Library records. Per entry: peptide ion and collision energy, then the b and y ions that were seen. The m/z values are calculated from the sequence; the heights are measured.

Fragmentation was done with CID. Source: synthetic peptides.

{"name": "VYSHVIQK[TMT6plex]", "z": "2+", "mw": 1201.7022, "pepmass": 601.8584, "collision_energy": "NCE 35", "data": {"350.171": [10, "b3"], "376.276": [230, "y1"], "427.276": [320, "y5++"], "470.793": [450, "y6++"], "487.230": [260, "b4"], "504.334": [440, "y2"], "552.324": [130, "y7++"], "586.298": [719, "b5"], "617.418": [999, "y3"], "699.382": [270, "b6"], "716.487": [340, "y4"], "827.441": [100, "b7"], "853.546": [20, "y5"], "940.578": [40, "y6"]}}

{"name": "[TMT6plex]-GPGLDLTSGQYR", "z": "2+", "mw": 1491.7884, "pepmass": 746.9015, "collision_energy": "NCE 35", "data": {"287.192": [100, "b1"], "338.182": [40, "y2"], "441.266": [70, "b3"], "466.241": [10, "y3"], "523.262": [160, "y4"], "526.772": [100, "y9++"], "554.350": [100, "b4"], "555.283": [20, "y10++"], "603.809": [30, "y11++"], "610.294": [60, "y5"], "669.377": [999, "b5"], "711.342": [100, "y6"], "782.461": [140, "b6"], "824.426": [859, "y7"], "883.509": [120, "b7"], "939.453": [140, "y8"], "970.541": [60, "b8"], "1027.562": [50, "b9"], "1052.537": [30, "y9"], "1109.559": [30, "y10"], "1155.621": [130, "b10"], "1206.611": [200, "y11"], "1318.684": [80, "b11"]}}

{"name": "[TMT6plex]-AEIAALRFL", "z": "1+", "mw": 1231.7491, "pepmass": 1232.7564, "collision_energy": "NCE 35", "data": {"430.250": [270, "b2"], "435.271": [30, "y3"], "543.334": [310, "b3"], "548.355": [30, "y4"], "614.371": [539, "b4"], "619.393": [40, "y5"], "685.408": [689, "b5"], "690.430": [110, "y6"], "798.492": [599, "b6"], "803.514": [999, "y7"], "932.556": [30, "y8"], "954.593": [759, "b7"], "1101.662": [460, "b8"]}}